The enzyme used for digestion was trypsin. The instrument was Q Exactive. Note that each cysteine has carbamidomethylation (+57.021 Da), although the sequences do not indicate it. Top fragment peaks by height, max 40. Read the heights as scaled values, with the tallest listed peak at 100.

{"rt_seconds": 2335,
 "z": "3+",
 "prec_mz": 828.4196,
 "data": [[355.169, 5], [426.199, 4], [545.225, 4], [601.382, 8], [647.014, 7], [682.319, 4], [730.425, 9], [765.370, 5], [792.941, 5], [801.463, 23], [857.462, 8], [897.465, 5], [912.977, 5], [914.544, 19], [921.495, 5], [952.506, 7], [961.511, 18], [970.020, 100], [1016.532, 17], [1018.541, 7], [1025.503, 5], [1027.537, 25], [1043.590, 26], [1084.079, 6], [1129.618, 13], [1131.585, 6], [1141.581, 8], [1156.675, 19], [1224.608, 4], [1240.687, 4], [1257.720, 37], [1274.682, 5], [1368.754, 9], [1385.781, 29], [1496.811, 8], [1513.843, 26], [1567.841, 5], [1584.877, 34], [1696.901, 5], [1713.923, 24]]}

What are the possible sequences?
NSDIDPQEAQQTLEIAEANLRK - 0.99

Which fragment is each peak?
426.199 [int. PQEA] | 545.225 [b5+] | 601.382 [y5+] | 682.319 [int. PQEAQQ] | 730.425 [y6+] | 792.941 [y14++] | 801.463 [y7+] | 857.462 [y15++] | 912.977 [y16-NH3++] | 914.544 [y8+] | 921.495 [y16++] | 961.511 [y17-NH3++] | 970.020 [y17++] | 1027.537 [y18++] | 1043.590 [y9+] | 1084.079 [y19++] | 1141.581 [y20++] | 1156.675 [y10+] | 1240.687 [y11-NH3+] | 1257.720 [y11+] | 1368.754 [y12-NH3+] | 1385.781 [y12+] | 1496.811 [y13-NH3+] | 1513.843 [y13+] | 1567.841 [y14-NH3+] | 1584.877 [y14+] | 1696.901 [y15-NH3+] | 1713.923 [y15+]

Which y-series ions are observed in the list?
y5, y6, y7, y8, y9, y10, y11, y12, y13, y14, y15, y16, y17, y18, y19 and y20.

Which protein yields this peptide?
ATP synthase epsilon chain, chloroplastic (atpE, P09468), residues 84 to 105.